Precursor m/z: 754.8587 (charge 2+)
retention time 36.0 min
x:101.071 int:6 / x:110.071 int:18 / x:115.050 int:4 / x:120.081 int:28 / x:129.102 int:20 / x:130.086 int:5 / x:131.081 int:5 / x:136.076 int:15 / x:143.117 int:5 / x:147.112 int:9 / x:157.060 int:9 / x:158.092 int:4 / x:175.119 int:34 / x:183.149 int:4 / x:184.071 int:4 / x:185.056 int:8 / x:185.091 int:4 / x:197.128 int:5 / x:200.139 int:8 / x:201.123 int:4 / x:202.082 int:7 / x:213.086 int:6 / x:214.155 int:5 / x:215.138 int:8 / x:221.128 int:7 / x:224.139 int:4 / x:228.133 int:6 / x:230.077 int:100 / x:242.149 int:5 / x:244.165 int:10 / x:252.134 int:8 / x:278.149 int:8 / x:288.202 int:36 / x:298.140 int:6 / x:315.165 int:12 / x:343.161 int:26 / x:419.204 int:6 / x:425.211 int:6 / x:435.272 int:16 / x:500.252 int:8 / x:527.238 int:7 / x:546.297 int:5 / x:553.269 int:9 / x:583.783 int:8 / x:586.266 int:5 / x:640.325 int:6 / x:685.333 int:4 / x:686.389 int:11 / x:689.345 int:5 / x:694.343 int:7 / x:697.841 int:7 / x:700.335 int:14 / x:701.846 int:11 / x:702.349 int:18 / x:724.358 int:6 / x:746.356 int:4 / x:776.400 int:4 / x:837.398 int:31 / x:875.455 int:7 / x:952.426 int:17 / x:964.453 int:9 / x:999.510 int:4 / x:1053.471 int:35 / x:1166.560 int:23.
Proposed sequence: NN(deam)ILTDHFQYSR, probability 0.80; or N(deam)NILTDHFQYSR, probability 0.15
Localization is not certain.
Protein match: Solute carrier family 35 member E1 (SLC35E1, Q96K37) | Location: 385-396
Fragment ions for the leading candidate:
- immonium Q, 101.071
- immonium H, 110.071
- immonium F, 120.081
- immonium Y, 136.076
- y1-17, 158.092
- y1, 175.119
- LT-18 internal, 197.128
- a2, 202.082
- LT internal, 215.138
- b2, 230.077
- a3, 315.165
- b3, 343.161
- y6^2, 419.204
- y3, 425.211
- y8^2, 527.238
- y4, 553.269
- y9^2, 583.783
- y10^2, 640.325
- y11^2, 697.841
- y5, 700.335
- y6, 837.398
- y7, 952.426
- y8, 1053.471
- y9, 1166.560

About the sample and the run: The origin of the sample is Homo sapiens. Spectra were acquired by HCD fragmentation.